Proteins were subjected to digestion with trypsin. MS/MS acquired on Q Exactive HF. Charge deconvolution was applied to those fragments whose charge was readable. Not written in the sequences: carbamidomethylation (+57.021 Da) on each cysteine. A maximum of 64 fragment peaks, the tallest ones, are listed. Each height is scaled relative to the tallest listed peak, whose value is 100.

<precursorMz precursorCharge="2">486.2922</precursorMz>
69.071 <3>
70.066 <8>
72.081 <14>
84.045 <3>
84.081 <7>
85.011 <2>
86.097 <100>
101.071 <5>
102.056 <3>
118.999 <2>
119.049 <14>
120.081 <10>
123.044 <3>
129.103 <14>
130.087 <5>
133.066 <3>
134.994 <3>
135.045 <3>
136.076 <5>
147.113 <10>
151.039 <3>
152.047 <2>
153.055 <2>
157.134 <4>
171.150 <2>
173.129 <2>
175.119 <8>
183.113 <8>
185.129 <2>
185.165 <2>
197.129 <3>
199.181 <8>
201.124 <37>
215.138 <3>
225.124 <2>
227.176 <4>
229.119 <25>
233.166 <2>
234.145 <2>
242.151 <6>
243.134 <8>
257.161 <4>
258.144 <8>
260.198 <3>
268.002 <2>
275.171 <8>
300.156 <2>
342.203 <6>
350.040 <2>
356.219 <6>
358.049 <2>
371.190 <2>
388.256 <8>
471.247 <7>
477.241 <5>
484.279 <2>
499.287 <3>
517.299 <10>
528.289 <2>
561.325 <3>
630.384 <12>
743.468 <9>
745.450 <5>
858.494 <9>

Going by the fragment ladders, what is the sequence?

Since the precursor at m/z 486.2922 has charge 2+, its neutral mass is 970.570 Da.

y fragments, read from the C-terminus, starting with one water and one proton (19.018):
y1 147.113: +128.095 = K
y2 275.171: +128.058 = Q
y3 388.256: +113.085 = L/I
y4 517.299: +129.043 = E
y5 630.384: +113.085 = L/I
y6 743.468: +113.084 = L/I
y7 858.494: +115.026 = D
Going from the last y ion to the whole peptide (MH+): 113.08 = L/I

With a proton (1.007) as the starting point, the b ladder from the N-terminus reads:
b2 229.119: +228.112 = perhaps D + L/I, or E + V, or M + P (order unknown)
b3 342.203: +113.084 = L/I

Answer: the peptide is IDIIELQK, with calculated mass 970.570 Da. Caveat: nothing in these steps tells L from I.

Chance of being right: 99%
Interpreted peaks:
ion	m/z
imm. E-H2O	84.05
imm. K-NH3	84.08
imm. L/I	86.10
imm. Q	101.07
imm. E	102.06
y1-H2O	129.10
y1-NH3	130.09
y1	147.11
int. II-CO	199.18
a2	201.12
int. IE-CO	215.14
int. IE-H2O	225.12
int. II	227.18
b2	229.12
int. LQ	242.15
int. IE	243.13
y2-H2O	257.16
y2-NH3	258.14
y2	275.17
b3	342.20
int. IIE	356.22
y3	388.26
int. DIIE	471.25
int. IELQ	484.28
y4-H2O	499.29
y4	517.30
y5	630.38
y6	743.47
y7	858.49